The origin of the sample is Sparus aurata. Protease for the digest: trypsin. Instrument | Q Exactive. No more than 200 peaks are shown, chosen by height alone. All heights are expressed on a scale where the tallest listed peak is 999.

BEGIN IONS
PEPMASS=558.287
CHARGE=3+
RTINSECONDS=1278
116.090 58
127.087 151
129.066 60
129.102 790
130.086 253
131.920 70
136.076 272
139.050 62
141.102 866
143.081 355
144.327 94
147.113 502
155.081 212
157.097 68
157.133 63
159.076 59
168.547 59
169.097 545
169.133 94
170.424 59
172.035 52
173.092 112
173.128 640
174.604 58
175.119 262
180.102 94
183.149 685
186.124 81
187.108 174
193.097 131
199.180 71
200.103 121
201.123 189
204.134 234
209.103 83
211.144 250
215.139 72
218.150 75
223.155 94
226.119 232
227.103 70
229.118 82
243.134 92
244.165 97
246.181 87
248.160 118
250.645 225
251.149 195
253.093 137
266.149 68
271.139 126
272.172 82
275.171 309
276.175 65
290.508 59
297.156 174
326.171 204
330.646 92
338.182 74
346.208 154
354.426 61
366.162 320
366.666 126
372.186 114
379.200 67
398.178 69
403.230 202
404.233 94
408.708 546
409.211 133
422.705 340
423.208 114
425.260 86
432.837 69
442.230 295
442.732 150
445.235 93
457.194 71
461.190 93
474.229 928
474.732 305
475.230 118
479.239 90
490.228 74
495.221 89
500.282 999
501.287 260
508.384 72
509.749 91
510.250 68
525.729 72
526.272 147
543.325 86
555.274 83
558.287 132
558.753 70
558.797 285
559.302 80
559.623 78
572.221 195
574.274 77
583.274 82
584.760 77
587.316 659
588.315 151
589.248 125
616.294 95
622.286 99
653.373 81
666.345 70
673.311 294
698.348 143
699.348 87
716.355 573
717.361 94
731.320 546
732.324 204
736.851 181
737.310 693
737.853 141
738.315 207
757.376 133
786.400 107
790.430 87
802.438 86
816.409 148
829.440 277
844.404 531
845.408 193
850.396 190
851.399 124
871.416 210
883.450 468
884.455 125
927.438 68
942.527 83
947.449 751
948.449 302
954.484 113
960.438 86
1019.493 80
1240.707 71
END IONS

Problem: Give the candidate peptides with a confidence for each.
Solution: AAQAHHDIIESPGAAGK - 99%

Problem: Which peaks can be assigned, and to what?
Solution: 129.10 [y1-18]; 130.09 [y1-17]; 143.08 [b2]; 147.11 [y1]; 186.12 [y2-18]; 187.11 [y2-17]; 200.10 [internal GAA]; 204.13 [y2]; 226.12 [internal PGA]; 250.65 [y6^2+]; 271.14 [b3]; 275.17 [y3]; 276.18 [y3 isotope]; 297.16 [internal PGAA]; 346.21 [y4]; 366.16 [b7^2+]; 366.67 [b7^2+ isotope]; 403.23 [y5]; 404.23 [y5 isotope]; 422.71 [b8^2+]; 423.21 [b8^2+ isotope]; 461.19 [internal AHHD]; 479.24 [b5]; 500.28 [y6]; 501.29 [y6 isotope]; 558.29 [parent^3+]; 587.32 [y7]; 588.32 [y7 isotope]; 616.29 [b6]; 698.35 [y8-18]; 699.35 [y8-18 isotope]; 716.36 [y8]; 717.36 [y8 isotope]; 731.32 [b7]; 732.32 [b7 isotope]; 757.38 [y15-17^2+]; 816.41 [a8]; 829.44 [y9]; 844.40 [b8]; 845.41 [b8 isotope]; 942.53 [y10]

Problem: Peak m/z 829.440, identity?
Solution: m/z 829.440 is identified as y9, representing the last 9 residues (IESPGAAGK), charge 1+.

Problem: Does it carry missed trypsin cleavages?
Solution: Zero missed sites.

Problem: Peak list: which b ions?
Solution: b2, b3, b5, b6, b7 and b8.

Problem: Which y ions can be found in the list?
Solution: y1, y2, y3, y4, y5, y6, y7, y8, y9 and y10.